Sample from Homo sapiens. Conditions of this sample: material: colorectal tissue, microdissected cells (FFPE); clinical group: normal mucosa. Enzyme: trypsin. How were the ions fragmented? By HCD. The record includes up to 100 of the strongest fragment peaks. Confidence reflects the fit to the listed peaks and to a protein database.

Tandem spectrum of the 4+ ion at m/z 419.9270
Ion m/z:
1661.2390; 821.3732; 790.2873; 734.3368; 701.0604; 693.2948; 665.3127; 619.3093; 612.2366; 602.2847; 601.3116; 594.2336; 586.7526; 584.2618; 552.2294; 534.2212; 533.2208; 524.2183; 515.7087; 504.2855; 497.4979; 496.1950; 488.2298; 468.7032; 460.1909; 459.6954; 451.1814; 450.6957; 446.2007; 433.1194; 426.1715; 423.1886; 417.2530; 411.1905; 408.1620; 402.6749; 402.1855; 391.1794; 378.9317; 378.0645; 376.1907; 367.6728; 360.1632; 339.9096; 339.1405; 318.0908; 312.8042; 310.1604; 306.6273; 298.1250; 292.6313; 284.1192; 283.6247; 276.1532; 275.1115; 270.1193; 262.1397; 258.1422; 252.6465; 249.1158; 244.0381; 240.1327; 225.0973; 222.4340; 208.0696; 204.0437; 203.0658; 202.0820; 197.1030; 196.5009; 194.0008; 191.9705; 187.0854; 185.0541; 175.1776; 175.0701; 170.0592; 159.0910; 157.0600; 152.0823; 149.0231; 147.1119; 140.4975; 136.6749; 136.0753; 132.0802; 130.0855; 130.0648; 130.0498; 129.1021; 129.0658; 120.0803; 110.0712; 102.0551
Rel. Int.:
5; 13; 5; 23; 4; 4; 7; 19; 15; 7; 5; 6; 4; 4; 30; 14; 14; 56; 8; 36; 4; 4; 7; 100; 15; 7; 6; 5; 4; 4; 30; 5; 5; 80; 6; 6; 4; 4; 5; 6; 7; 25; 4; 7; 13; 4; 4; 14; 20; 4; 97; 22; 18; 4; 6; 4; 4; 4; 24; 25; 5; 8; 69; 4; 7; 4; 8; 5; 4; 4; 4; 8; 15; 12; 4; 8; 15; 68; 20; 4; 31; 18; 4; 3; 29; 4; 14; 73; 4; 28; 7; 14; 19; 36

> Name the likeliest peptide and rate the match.
SHNSWEN(deam)SDDSRNK [99%]

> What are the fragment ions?
102.0551 imm E, 110.0712 imm H, 129.1021 y1-H2O, 130.0855 y1-NH3, 147.1119 y1, 159.0910 imm W, 175.0701 internal-N(deam)S-CO, 185.0541 internal-N(deam)S-H2O, 197.1030 a2, 202.0820 internal-NS, 203.0658 internal-N(deam)S, 225.0973 b2, 252.6465 y4++, 306.6273 b5++, 310.1604 y5++, 312.8042 y8+++, 318.0908 internal-N(deam)SD, 339.1405 b3, 367.6728 y6++, 402.1855 y7-H2O++, 402.6749 y7-NH3++, 408.1620 b4-H2O, 411.1905 y7++, 417.2530 y3, 426.1715 b4, 433.1194 internal-N(deam)SDD, 459.6954 y8-H2O++, 460.1909 y8-NH3++, 468.7032 y8++, 504.2855 y4, 524.2183 y9-H2O++, 533.2208 y9++, 594.2336 b5-H2O, 601.3116 y5-H2O, 602.2847 y5-NH3, 619.3093 y5, 734.3368 y6, 821.3732 y7